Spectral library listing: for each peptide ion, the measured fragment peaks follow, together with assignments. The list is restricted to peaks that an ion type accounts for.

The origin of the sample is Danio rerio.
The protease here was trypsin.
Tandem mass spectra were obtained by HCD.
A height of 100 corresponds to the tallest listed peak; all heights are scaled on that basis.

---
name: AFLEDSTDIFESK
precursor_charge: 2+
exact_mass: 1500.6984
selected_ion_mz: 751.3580
ms2:
  191.118: 100  # a(2)
  201.124: 4  # internal DI-CO
  203.067: 2  # internal DS
  215.140: 25  # internal LE-CO
  216.134: 4  # y(2)-H2O
  219.113: 83  # b(2)
  229.118: 3  # internal DI
  233.165: 14  # internal FL-CO
  234.145: 24  # y(2)
  243.135: 19  # internal LE
  245.077: 3  # internal ED
  261.161: 8  # internal FL
  277.119: 6  # internal FE
  286.104: 2  # internal DST-H2O
  304.114: 4  # internal DST
  332.198: 13  # b(3)
  345.178: 11  # y(3)-H2O
  358.162: 9  # internal LED
  363.188: 12  # y(3)
  364.151: 2  # internal FES
  390.203: 4  # internal FLE
  417.200: 4  # internal STDI
  419.142: 8  # internal DSTD
  461.241: 2  # b(4)
  492.247: 3  # y(4)-H2O
  505.231: 3  # internal FLED
  510.257: 35  # y(4)
  623.342: 16  # y(5)
  738.369: 11  # y(6)
  839.417: 12  # y(7)
  908.432: 3  # y(8)-H2O
  926.448: 26  # y(8)
  1023.466: 5  # y(9)-H2O
  1024.454: 2  # y(9)-NH3
  1041.476: 52  # y(9)
  1152.507: 15  # y(10)-H2O
  1170.519: 51  # y(10)
  1265.582: 3  # y(11)-H2O
  1283.603: 29  # y(11)
Estimated confidence: 99%

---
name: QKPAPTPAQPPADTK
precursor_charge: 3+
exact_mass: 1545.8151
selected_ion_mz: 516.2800
ms2:
  169.098: 21  # b(3)-NH3++
  181.098: 4  # internal PT-H2O
  199.109: 5  # internal PT
  230.151: 4  # y(2)-H2O
  239.152: 9  # b(2)-H2O
  240.135: 12  # b(2)-NH3
  248.161: 23  # y(2)
  257.162: 3  # b(2)
  261.657: 4  # b(5)++
  284.125: 9  # internal PAD
  297.156: 19  # internal PAQ
  303.178: 3  # b(6)-H2O++
  314.670: 12  # y(6)++
  323.171: 3  # internal QPP
  337.189: 5  # b(3)-NH3
  363.189: 3  # y(3)
  367.199: 11  # internal PAPT
  369.693: 4  # y(7)-H2O++
  381.179: 21  # internal PPAD
  385.173: 4  # internal PADT
  387.220: 5  # b(8)-H2O++
  407.240: 3  # b(4)-H2O
  408.227: 8  # b(4)-NH3
  425.253: 3  # b(4)
  434.228: 3  # y(4)
  462.745: 3  # y(9)++
  513.269: 4  # y(10)++
  522.302: 3  # b(5)
  531.279: 29  # y(5)
  562.302: 4  # internal PAQPPA
  605.344: 7  # b(6)-H2O
  606.328: 10  # b(6)-NH3
  610.319: 10  # y(6)-H2O
  623.354: 11  # b(6)
  628.332: 100  # y(6)
  738.380: 8  # y(7)-H2O
  739.365: 14  # y(7)-NH3
  756.396: 6  # y(7)
  773.434: 4  # b(8)-H2O
  774.422: 4  # b(8)-NH3
  791.446: 4  # b(8)
  827.432: 8  # y(8)
  924.483: 11  # y(9)
Estimated confidence: 99%

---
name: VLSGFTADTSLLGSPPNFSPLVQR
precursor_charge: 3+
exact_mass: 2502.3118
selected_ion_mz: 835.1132
ms2:
  175.120: 13  # y(1)
  185.165: 17  # a(2)
  199.181: 4  # internal LL-CO
  201.124: 3  # internal LS
  212.103: 7  # internal PN
  213.161: 9  # b(2)
  227.175: 2  # internal LL
  292.130: 5  # internal SGF
  303.178: 5  # y(2)
  309.156: 3  # internal PPN
  446.205: 4  # internal PNFS
  515.335: 3  # y(4)
  529.293: 20  # y(9)++
  543.259: 4  # internal PPNFS
  577.821: 100  # y(10)++
  612.383: 25  # y(5)
  676.374: 3  # b(7)
  699.417: 18  # y(6)
  791.395: 3  # b(8)
  846.485: 8  # y(7)
  892.446: 4  # b(9)
  960.532: 11  # y(8)
  1057.581: 49  # y(9)
  1074.550: 6  # b(11)-H2O
  1137.608: 6  # y(10)-NH3
  1154.634: 41  # y(10)
  1241.659: 4  # y(11)
  1280.674: 4  # y(12)-H2O
  1298.690: 16  # y(12)
  1411.779: 4  # y(13)
Estimated confidence: 99%

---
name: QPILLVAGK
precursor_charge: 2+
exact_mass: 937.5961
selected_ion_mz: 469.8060
ms2:
  101.071: 6  # a(1)
  101.108: 3  # immonium K
  129.066: 3  # internal AG
  129.103: 47  # y(1)-H2O
  130.087: 25  # y(1)-NH3
  143.118: 5  # internal VA-CO
  147.113: 44  # y(1)
  171.113: 4  # internal VA
  183.150: 5  # internal PI-CO
  185.165: 3  # internal LV-CO
  186.124: 14  # y(2)-H2O
  187.108: 11  # y(2)-NH3
  198.124: 3  # a(2)
  199.181: 18  # internal IL-CO
  204.135: 73  # y(2)
  208.109: 35  # b(2)-H2O
  209.093: 34  # b(2)-NH3
  211.145: 3  # internal PI
  213.161: 5  # internal LV
  227.176: 17  # internal IL
  257.161: 4  # y(3)-H2O
  275.172: 81  # y(3)
  284.198: 3  # internal LVA
  321.192: 6  # b(3)-H2O
  322.177: 10  # b(3)-NH3
  326.245: 4  # internal LLV
  340.260: 8  # internal ILL
  374.241: 52  # y(4)
  397.281: 6  # internal LLVA
  405.776: 6  # y(8)++
  434.277: 16  # b(4)-H2O
  435.261: 20  # b(4)-NH3
  460.801: 100  # precursor-H2O++
  487.325: 57  # y(5)
  547.361: 38  # b(5)-H2O
  600.409: 44  # y(6)
  646.430: 38  # b(6)-H2O
  713.494: 36  # y(7)
  717.467: 23  # b(7)-H2O
  774.489: 16  # b(8)-H2O
  792.497: 8  # b(8)
  810.550: 3  # y(8)
Estimated confidence: 99%

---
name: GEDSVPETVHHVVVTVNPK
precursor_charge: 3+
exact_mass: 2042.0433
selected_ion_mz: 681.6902
ms2:
  159.077: 36  # a(2)
  187.072: 48  # b(2)
  226.156: 11  # y(2)-H2O
  244.166: 65  # y(2)
  302.099: 20  # b(3)
  310.140: 9  # internal PET-H2O
  328.151: 11  # internal PET
  341.183: 11  # y(3)-NH3
  358.208: 19  # y(3)
  371.121: 26  # b(4)-H2O
  389.130: 20  # b(4)
  427.219: 5  # internal VPET
  460.204: 15  # a(5)
  470.189: 10  # b(5)-H2O
  488.199: 6  # b(5)
  496.799: 6  # y(9)++
  541.295: 9  # y(5)-NH3
  558.326: 10  # y(5)
  564.279: 17  # internal PETVH
  565.329: 12  # y(10)++
  665.388: 9  # y(12)++
  701.339: 16  # internal PETVHH
  756.466: 16  # y(7)
  769.929: 6  # y(14)-NH3++
  778.435: 100  # y(14)++
  827.968: 6  # y(15)++
  828.472: 7  # y(15)++ isotope
  855.534: 15  # y(8)
  992.591: 25  # y(9)
  1129.650: 16  # y(10)
Estimated confidence: 99%